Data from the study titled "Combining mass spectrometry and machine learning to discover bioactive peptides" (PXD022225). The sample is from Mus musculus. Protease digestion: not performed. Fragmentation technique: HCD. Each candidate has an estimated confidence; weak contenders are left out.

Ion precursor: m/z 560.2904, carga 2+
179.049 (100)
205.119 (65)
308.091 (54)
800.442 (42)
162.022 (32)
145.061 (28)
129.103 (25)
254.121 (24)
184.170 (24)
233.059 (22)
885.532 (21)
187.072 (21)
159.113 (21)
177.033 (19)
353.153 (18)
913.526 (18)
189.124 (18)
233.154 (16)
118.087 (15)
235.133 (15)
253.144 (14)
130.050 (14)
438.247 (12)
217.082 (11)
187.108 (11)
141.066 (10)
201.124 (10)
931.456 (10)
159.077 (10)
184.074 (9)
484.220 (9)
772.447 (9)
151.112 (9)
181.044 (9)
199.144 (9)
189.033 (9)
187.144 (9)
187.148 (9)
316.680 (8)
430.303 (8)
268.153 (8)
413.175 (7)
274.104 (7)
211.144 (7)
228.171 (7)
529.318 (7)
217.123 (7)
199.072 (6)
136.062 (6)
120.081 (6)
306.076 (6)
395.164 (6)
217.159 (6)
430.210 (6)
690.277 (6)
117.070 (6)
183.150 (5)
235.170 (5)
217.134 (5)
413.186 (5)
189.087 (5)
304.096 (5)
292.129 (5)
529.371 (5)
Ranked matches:
- ADTDGMVKILG, 90%
PTMs: none | Elemental formula: C47H82N12O17S | Precursor error: +1.9 ppm | Matched intensity: 8% | Cleavages seen: 4 of 10 | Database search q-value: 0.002 | Protein match: Dihydrolipoyl dehydrogenase, mitochondrial (Dld, O08749) | Protein positions: 433-443 | Residues whose order the peaks leave open: A1-D2, T3-M6, K8-I9, L10-G11
Peak labels:
179.049 (100) n/a
205.119 (65) n/a
308.091 (54) n/a
800.442 (42) n/a
162.022 (32) n/a
145.061 (28) n/a
129.103 (25) n/a
254.121 (24) n/a
184.170 (24) n/a
233.059 (22) n/a
885.532 (21) n/a
187.072 (21) b2
159.113 (21) n/a
177.033 (19) n/a
353.153 (18) n/a
913.526 (18) n/a
189.124 (18) y2
233.154 (16) n/a
118.087 (15) n/a
235.133 (15) n/a
253.144 (14) n/a
130.050 (14) n/a
438.247 (12) n/a
217.082 (11) n/a
187.108 (11) n/a
141.066 (10) n/a
201.124 (10) n/a
931.456 (10) b9
159.077 (10) a2
184.074 (9) n/a
484.220 (9) n/a
772.447 (9) n/a
151.112 (9) n/a
181.044 (9) n/a
199.144 (9) n/a
189.033 (9) n/a
187.144 (9) n/a
187.148 (9) n/a
316.680 (8) n/a
430.303 (8) y4
268.153 (8) n/a
413.175 (7) n/a
274.104 (7) n/a
211.144 (7) n/a
228.171 (7) n/a
529.318 (7) n/a
217.123 (7) n/a
199.072 (6) n/a
136.062 (6) n/a
120.081 (6) n/a
306.076 (6) n/a
395.164 (6) n/a
217.159 (6) n/a
430.210 (6) n/a
690.277 (6) b7
117.070 (6) n/a
183.150 (5) n/a
235.170 (5) n/a
217.134 (5) n/a
413.186 (5) n/a
189.087 (5) n/a
304.096 (5) n/a
292.129 (5) n/a
529.371 (5) y5